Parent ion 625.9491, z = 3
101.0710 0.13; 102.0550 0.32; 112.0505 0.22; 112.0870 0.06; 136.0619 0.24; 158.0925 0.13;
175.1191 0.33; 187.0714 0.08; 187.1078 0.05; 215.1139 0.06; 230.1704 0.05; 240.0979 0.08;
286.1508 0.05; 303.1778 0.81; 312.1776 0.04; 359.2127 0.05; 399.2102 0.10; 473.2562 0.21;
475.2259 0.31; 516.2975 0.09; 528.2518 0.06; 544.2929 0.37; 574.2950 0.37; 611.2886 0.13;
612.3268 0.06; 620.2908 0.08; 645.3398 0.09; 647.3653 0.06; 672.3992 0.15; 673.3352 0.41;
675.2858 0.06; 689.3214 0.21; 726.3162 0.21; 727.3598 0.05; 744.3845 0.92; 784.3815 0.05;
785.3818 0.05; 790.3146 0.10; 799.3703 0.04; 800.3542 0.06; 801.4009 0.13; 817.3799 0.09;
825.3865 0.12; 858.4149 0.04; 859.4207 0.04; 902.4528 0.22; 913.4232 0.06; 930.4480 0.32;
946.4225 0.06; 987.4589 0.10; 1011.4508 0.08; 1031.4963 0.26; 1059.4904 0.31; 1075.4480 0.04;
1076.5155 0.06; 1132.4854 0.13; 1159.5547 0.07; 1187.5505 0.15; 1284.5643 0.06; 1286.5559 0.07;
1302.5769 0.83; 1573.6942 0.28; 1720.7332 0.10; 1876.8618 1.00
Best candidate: [TMT6plex]-ENAEQGEVDM[Oxidation]ESHR [99%]
PTMs: a TMT 6/10/11-plex tag on the N-terminus and oxidation on M10 | Error: -0.7 ppm | Bonds covered: 13 of 13 | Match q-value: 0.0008 | Species: Homo sapiens | Measured neutral mass: 1874.825 Da | Stretches of unproven order: none
Annotated peaks:
101.0710 0.13 <immonium Q>; 102.0550 0.32 <immonium E>; 112.0505 0.22 <unknown>; 112.0870 0.06 <immonium R-NH3>; 136.0619 0.24 <unknown>; 158.0925 0.13 <y1-NH3>;
175.1191 0.33 <y1>; 187.0714 0.08 <unknown>; 187.1078 0.05 <unknown>; 215.1139 0.06 <unknown>; 230.1704 0.05 <tag ion>; 240.0979 0.08 <unknown>;
286.1508 0.05 <unknown>; 303.1778 0.81 <unknown>; 312.1776 0.04 <y2>; 359.2127 0.05 <b1>; 399.2102 0.10 <y3>; 473.2562 0.21 <b2>;
475.2259 0.31 <unknown>; 516.2975 0.09 <a3>; 528.2518 0.06 <y4>; 544.2929 0.37 <b3>; 574.2950 0.37 <unknown>; 611.2886 0.13 <y5-CH4SO>;
612.3268 0.06 <unknown>; 620.2908 0.08 <unknown>; 645.3398 0.09 <a4>; 647.3653 0.06 <unknown>; 672.3992 0.15 <unknown>; 673.3352 0.41 <b4>;
675.2858 0.06 <y5>; 689.3214 0.21 <unknown>; 726.3162 0.21 <y6-CH4SO>; 727.3598 0.05 <unknown>; 744.3845 0.92 <unknown>; 784.3815 0.05 <unknown>;
785.3818 0.05 <unknown>; 790.3146 0.10 <y6>; 799.3703 0.04 <unknown>; 800.3542 0.06 <unknown>; 801.4009 0.13 <b5>; 817.3799 0.09 <unknown>;
825.3865 0.12 <y7-CH4SO>; 858.4149 0.04 <b6>; 859.4207 0.04 <b6 isotope>; 902.4528 0.22 <unknown>; 913.4232 0.06 <unknown>; 930.4480 0.32 <unknown>;
946.4225 0.06 <unknown>; 987.4589 0.10 <b7>; 1011.4508 0.08 <y9-CH4SO>; 1031.4963 0.26 <unknown>; 1059.4904 0.31 <unknown>; 1075.4480 0.04 <y9>;
1076.5155 0.06 <unknown>; 1132.4854 0.13 <unknown>; 1159.5547 0.07 <unknown>; 1187.5505 0.15 <unknown>; 1284.5643 0.06 <unknown>; 1286.5559 0.07 <unknown>;
1302.5769 0.83 <unknown>; 1573.6942 0.28 <unknown>; 1720.7332 0.10 <unknown>; 1876.8618 1.00 <unknown>

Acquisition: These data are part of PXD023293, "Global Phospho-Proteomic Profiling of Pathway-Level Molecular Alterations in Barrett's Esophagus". Taxonomy: Homo sapiens. Experimental condition: material: esophageal biopsy; multiplexed: Barrett's esophagus, paired adjacent normal and non-Barrett's control biopsies. Digestion protease: trypsin. Recorded on Q Exactive HF-X. Note that fragments of known charge are reported as if singly charged.